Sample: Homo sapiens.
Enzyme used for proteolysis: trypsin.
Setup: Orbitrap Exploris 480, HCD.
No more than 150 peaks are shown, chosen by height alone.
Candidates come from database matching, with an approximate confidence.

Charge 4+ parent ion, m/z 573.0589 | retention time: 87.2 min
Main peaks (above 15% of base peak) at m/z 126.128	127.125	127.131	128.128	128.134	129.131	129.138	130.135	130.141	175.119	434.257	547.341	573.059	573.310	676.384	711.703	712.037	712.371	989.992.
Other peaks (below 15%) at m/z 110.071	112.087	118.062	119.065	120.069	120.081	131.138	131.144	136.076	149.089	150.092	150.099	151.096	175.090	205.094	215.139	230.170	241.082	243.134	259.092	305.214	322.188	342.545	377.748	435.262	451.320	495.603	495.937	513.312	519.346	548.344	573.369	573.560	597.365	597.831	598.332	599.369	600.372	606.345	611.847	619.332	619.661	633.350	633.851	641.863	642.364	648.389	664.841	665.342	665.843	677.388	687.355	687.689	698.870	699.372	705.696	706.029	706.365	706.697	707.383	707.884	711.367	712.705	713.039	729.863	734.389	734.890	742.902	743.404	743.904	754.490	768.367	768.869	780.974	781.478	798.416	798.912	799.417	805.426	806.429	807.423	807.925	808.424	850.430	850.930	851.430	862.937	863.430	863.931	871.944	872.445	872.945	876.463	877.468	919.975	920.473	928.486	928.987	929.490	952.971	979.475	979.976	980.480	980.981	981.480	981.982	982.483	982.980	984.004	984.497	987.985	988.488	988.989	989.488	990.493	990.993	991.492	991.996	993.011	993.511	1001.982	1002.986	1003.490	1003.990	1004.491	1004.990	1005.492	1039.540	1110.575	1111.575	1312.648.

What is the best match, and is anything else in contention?
(tmtpro)-ELEEAMAGERDK(tmtpro)FR
Estimated probability: 99%

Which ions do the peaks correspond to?
128.128 (reporter), 128.134 (reporter), 129.138 (reporter), 127.131 (reporter), 130.141 (reporter), 130.135 (reporter), 129.131 (reporter), 126.128 (reporter), 127.125 (reporter), 434.257 (b1+), 547.341 (b2+), 676.384 (b3+), 175.119 (y1+), 573.310 (precursor++++ M+1), 573.059 (precursor++++), 928.486 (y13++), 805.426 (b4+), 871.944 (y12++), 928.987 (y13++ M+1), 742.902 (y10++), 807.423 (y11++), 633.350 (y8-NH3++), 876.463 (b5+), 872.445 (y12++ M+1), 707.383 (y9++), 641.863 (y8++), 743.404 (y10++ M+1), 597.831 (y7-NH3++), 573.560 (precursor++++ M+2), 807.925 (y11++ M+1), 698.870 (y9-NH3++), 798.912 (y11-NH3++), 754.490 (y3+), 435.262 (b1+ M+1), 495.603 (y10+++), 734.389 (y10-NH3++), 707.884 (y9++ M+1), 929.490 (y13++ M+2), 633.851 (y8-NH3++ M+1), 806.429 (b4+ M+1), 305.214 (intact tag), 699.372 (y9-NH3++ M+1), 377.748 (y3++), 919.975 (y13-NH3++), 677.388 (b3+ M+1), 863.430 (y12-NH3++), 495.937 (y10+++ M+1), 120.081 (imm(F)), 112.087 (imm(R-NH3)), 642.364 (y8++ M+1), 606.345 (y7++), 920.473 (y13-NH3++ M+1), 877.468 (b5+ M+1), 243.134 (internal LE), 734.890 (y10-NH3++ M+1), 513.312 (y5++), 619.332 (y13+++), 131.138 (reporter), 342.545 (y5+++), 799.417 (y11-NH3++ M+1), 863.931 (y12-NH3++ M+1), 131.144 (reporter), 768.367 (b11++), 548.344 (b2+ M+1), 862.937 (y12-H2O++), 259.092 (internal EE), 598.332 (y7-NH3++ M+1), 872.945 (y12++ M+2), 743.904 (y10++ M+2), 519.346 (a2+), 798.416 (y11-H2O++), 241.082 (internal EE-H2O), 215.139 (internal LE-CO), 322.188 (y2+), 648.389 (a3+), 808.424 (y11++ M+2), 768.869 (b11++ M+1)

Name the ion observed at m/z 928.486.
mz=928.486; ion=y13++; description=the last 13 residues (LEEAMAGERDKFR), charge 2+

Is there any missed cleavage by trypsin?
Missed cleavages: 2; C-terminal to R10 and K12.